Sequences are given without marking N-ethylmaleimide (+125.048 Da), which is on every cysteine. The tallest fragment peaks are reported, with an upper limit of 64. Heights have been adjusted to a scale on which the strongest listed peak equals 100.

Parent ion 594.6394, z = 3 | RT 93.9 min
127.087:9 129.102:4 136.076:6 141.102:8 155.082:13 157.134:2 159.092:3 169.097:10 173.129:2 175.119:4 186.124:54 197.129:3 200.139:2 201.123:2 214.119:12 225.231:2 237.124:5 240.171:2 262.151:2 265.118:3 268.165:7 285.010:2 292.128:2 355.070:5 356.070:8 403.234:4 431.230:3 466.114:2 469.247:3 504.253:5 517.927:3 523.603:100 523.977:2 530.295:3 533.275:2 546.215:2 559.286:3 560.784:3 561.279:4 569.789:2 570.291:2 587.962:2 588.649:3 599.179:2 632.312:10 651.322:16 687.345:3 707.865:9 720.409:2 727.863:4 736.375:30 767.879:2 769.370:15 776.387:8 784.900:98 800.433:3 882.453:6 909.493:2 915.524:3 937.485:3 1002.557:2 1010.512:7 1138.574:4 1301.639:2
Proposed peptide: NVPGLYQQLHQNQSR
Conf.: 99%
Not ruled out: none close
Calculated mass: 1780.8969 Da; Protein's organism: Drosophila melanogaster; Residues whose order the peaks leave open: N1-V2, N12-Q13
What each peak is:
y(1): 175.119
y(2): 262.151
y(4): 504.253
y(5): 632.312
y(6): 769.370
y(7): 882.453
y(8): 1010.512
y(9): 1138.574
y(9)++: 569.789
y(10): 1301.639
y(10)++: 651.322
y(11)++: 707.865
y(12)++: 736.375
y(13)++: 784.900
y(13)+++: 523.603
b(2): 214.119
y(9)-H2O++: 560.784
y(9)-NH3++: 561.279
y(12)-NH3++: 727.863
y(13)-NH3++: 776.387
a(2): 186.124
internal PG-CO: 127.087
internal PG: 155.082
internal VP: 197.129
internal PGL: 268.165
internal YQ: 292.128
internal PGLY: 431.230
internal LYQQ: 533.275
internal PGLYQ: 559.286
internal PGLYQQ: 687.345
Imm-Y: 136.076
y(9)++ M+1: 570.291

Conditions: Sample species: Drosophila melanogaster. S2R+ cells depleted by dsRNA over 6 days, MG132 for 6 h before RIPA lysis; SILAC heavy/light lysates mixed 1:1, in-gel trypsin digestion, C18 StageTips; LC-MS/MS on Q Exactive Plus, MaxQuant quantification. Experimental condition: strain: S2R+; material: cells; genotype: control knockdown (lacZ dsRNA). Protein cleavage by trypsin. Acquisition: HCD on Q Exactive Plus.